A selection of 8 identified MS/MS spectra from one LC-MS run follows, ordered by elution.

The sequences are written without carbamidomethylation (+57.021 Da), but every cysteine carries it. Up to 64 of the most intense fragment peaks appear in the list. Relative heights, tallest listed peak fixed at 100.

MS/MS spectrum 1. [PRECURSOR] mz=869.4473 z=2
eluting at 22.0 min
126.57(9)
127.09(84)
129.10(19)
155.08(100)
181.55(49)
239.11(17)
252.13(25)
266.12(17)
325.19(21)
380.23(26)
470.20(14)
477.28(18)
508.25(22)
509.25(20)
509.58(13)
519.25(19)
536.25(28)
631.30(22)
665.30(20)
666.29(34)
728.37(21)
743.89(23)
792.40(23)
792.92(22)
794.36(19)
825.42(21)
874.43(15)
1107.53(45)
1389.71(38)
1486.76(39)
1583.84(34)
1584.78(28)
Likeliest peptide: GPPPPGKPQGPPPQGDKS
P(correct): 90%
Peak assignments: y6 631.30, y7 728.37, y8 825.42, y11 1107.53, y15 1486.76, y15^2 743.89, y16 1583.84, y16^2 792.40, b2 155.08, b3 252.13, b15 1389.71, a2 127.09, internal-PPPGK 477.28

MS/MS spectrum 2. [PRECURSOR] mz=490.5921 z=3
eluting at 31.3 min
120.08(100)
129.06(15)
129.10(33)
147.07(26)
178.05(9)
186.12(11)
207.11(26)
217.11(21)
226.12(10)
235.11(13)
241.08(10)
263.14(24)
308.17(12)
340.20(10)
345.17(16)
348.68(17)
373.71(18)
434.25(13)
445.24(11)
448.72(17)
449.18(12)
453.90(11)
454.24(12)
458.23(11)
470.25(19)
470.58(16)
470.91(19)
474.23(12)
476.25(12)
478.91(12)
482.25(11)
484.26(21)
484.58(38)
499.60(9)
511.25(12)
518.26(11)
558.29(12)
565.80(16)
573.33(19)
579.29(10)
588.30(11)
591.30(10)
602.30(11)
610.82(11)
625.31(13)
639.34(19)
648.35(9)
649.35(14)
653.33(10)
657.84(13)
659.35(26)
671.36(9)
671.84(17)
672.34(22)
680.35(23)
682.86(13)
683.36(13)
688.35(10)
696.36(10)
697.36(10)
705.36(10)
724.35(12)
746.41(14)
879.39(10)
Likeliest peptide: GKGMHGGVPGGKQFI
P(correct): 90%
Peak assignments: y6 649.35, y7 746.41, y7^2 373.71, b2 186.12, b5 511.25, b8 724.35, b3-17 226.12, p-18^3 484.58, imm. F 120.08

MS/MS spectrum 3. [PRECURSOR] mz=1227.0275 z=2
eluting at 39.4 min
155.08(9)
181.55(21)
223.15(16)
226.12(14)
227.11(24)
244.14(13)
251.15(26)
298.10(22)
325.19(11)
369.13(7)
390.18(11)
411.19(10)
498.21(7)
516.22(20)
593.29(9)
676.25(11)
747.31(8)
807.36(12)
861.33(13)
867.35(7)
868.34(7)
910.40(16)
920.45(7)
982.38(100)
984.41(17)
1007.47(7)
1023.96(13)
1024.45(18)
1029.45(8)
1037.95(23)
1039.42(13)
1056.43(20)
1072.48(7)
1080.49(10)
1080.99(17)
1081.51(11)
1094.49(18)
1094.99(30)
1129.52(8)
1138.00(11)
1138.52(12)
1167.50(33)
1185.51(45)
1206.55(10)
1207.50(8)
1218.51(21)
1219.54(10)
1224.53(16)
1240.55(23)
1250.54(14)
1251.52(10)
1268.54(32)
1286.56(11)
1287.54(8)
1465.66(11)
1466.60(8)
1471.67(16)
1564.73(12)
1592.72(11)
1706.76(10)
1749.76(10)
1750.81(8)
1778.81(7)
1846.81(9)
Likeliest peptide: SRYWCNDGKTPGAVNACHLSC
P(correct): 99%
Peak assignments: y4 516.22, y5 676.25, y7 861.33, y11 1185.51, y12 1286.56, y14 1471.67, b2 244.14, b4 593.29, b6 867.35, b7 982.38, b8 1039.42, b9 1167.50, b10 1268.54, b14 1592.72, b15 1706.76, b18^2 1037.95, b19^2 1094.49, b20^2 1138.00, y4-18 498.21, b2-17 227.11, b3-17 390.18, b10-18 1250.54, b10-17 1251.52, b18-17^2 1029.45, a10 1240.55, a14 1564.73, p-17^2 1218.51, internal-PG 155.08, internal-HL-28 223.15, internal-PGA 226.12, internal-HL 251.15, internal-CH 298.10, internal-PGAV 325.19, b19^2+i 1094.99

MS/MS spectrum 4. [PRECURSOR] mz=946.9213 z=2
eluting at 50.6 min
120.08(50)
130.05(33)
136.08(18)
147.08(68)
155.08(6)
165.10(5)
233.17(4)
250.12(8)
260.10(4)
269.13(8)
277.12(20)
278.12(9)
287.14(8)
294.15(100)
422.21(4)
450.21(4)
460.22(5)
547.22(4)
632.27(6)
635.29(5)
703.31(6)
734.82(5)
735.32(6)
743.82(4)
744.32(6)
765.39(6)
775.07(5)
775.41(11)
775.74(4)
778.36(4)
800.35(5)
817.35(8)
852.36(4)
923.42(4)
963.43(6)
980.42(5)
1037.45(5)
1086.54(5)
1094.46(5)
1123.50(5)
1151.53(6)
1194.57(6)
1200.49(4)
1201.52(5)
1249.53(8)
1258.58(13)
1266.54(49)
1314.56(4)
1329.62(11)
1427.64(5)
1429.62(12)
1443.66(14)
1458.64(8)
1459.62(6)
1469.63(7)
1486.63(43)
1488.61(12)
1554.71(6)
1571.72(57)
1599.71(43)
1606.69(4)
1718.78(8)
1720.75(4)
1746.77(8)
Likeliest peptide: ATNYNAGDRSTDYGIFQ
P(correct): 99%
Peak assignments: y1 147.08, y2 294.15, y9 1086.54, y11 1258.58, y12 1329.62, y13 1443.66, y14 1606.69, y15 1720.75, b3 287.14, b4 450.21, b6 635.29, b9 963.43, b11 1151.53, b12 1266.54, b13 1429.62, b14 1486.63, b14^2 743.82, b15 1599.71, b15^2 800.35, b16 1746.77, y1-17 130.05, y2-17 277.12, y15-17^2 852.36, b2-18 155.08, b3-18 269.13, b5-17 547.22, b12-17 1249.53, b14-17 1469.63, b14-18^2 734.82, a4 422.21, a14 1458.64, a15 1571.72, a16 1718.78, internal-DRST 460.22, imm. F 120.08, imm. Y 136.08, b14-18^2+i 735.32, b14^2+i 744.32

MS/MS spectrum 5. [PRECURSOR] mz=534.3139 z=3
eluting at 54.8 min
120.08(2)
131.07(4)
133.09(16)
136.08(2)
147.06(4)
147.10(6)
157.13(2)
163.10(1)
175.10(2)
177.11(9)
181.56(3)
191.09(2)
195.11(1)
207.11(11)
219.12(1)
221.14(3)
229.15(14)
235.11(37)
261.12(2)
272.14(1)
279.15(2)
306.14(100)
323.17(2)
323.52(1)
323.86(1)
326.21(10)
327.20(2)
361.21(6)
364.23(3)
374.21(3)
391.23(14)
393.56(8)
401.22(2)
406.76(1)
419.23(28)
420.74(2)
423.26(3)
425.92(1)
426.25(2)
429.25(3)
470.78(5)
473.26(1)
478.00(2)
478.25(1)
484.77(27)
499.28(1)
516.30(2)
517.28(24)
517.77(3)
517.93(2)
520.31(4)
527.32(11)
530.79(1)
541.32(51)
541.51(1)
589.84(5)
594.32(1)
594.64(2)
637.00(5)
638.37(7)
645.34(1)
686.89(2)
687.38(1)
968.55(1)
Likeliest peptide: RRPYLPGQLPPPPL
P(correct): 90%
Peak assignments: y2 229.15, y3 326.21, y4 423.26, y5 520.31, b7^2 420.74, b8 968.55, b8^2 484.77, b9^2 541.32, b10^2 589.84, b11^2 638.37, b12^2 686.89, internal-PYL 374.21, imm. Y 136.08

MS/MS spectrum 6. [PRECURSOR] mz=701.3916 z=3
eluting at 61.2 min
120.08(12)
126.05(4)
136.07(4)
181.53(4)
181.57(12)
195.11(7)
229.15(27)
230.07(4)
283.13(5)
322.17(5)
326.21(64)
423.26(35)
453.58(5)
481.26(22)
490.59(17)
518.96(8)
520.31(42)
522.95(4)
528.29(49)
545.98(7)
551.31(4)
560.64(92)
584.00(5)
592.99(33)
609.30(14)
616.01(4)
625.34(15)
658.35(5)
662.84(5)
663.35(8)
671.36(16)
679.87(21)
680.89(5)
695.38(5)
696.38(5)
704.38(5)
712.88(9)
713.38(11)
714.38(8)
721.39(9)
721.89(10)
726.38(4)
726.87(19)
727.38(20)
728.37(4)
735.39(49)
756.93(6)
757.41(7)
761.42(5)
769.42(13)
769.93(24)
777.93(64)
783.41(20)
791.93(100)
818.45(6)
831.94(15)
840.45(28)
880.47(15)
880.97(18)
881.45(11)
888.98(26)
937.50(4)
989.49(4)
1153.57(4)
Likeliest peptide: [-17.0265]-QRFSRRPYLPGQLPPPPL
P(correct): 90%
Peak assignments: y2 229.15, y3 326.21, y4 423.26, y5 520.31, b11^2 671.36, b12^2 735.39, b13^2 791.93, b14^2 840.45, b15^2 888.98, b16^2 937.50, b11-17^2 662.84, b12-18^2 726.38, b12-17^2 726.87, b13-17^2 783.41, b14-17^2 831.94, b15-17^2 880.47, p-18^3 695.38, internal-PP 195.11, imm. F 120.08, imm. Y 136.07, b15-17^2+i 880.97

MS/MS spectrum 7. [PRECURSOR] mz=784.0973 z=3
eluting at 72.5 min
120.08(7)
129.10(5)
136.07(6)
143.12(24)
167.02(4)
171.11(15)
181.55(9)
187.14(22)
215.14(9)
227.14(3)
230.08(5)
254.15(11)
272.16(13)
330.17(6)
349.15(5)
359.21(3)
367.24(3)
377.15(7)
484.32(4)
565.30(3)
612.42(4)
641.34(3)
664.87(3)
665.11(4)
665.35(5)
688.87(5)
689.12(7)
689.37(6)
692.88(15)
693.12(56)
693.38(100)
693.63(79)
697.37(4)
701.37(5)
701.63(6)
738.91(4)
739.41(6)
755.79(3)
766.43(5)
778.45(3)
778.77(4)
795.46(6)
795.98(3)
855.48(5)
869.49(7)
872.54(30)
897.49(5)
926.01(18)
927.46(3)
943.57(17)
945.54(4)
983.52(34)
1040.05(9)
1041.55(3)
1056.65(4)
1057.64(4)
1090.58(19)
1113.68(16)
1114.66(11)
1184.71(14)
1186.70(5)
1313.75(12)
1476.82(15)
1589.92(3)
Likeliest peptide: AVTLDGGFIYEAGLAPYKLRPV
P(correct): 99%
Peak assignments: y2 215.14, y4 484.32, y5 612.42, y7 872.54, y8 943.57, y9 1056.65, y10 1113.68, y11 1184.71, y12 1313.75, y13 1476.82, y13^2 738.91, y14 1589.92, y14^2 795.46, y16^2 897.49, y17^2 926.01, y18^2 983.52, y19^2 1040.05, y20^2 1090.58, b2 171.11, b3 272.16, b3-18 254.15, b4-18 367.24, a2 143.12, internal-DGG 230.08, internal-TLD 330.17, internal-DGGF 377.15, imm. F 120.08, imm. Y 136.07

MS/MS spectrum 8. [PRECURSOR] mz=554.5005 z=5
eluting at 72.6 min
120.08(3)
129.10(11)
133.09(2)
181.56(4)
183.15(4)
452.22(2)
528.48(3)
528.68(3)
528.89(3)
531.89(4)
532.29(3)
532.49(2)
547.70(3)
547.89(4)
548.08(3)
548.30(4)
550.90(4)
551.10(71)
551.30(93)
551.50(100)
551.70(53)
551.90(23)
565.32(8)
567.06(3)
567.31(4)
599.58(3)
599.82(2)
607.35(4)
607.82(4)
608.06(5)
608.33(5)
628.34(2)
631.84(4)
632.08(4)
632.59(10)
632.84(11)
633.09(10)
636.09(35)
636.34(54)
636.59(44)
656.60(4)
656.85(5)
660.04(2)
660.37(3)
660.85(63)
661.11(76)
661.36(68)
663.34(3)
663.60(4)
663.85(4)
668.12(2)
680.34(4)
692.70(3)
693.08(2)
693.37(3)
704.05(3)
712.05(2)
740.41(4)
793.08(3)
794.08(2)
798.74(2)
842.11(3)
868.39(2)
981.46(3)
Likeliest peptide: KVFERCELARTLKRLGMDGYRGI
P(correct): 90%
Peak assignments: y5 565.32, y6 680.34, y8 868.39, y13^2 740.41, y16^3 607.35, y22^5 528.89, b5 660.37, b10-18^2 636.34, p-18^5 550.90, p-17^5 551.10, imm. F 120.08, p-17^5+i 551.30, p-17^5+2i 551.50, p-17^5+3i 551.70

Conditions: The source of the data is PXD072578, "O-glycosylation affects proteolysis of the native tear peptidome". Taxonomy: Homo sapiens. Endogenous (native) tear fluid peptides were profiled to characterise circulating O-glycopeptides and how O-glycan proximity affects proteolytic cleavage. Tear fluid from two individual donors and one pooled sample was analysed label-free without enzymatic digestion. The sample: material: tear fluid; extract: endogenous peptides (10 kDa filtrate). Note that the peptides were measured with no protease digestion. Acquired on Orbitrap Eclipse with HCD.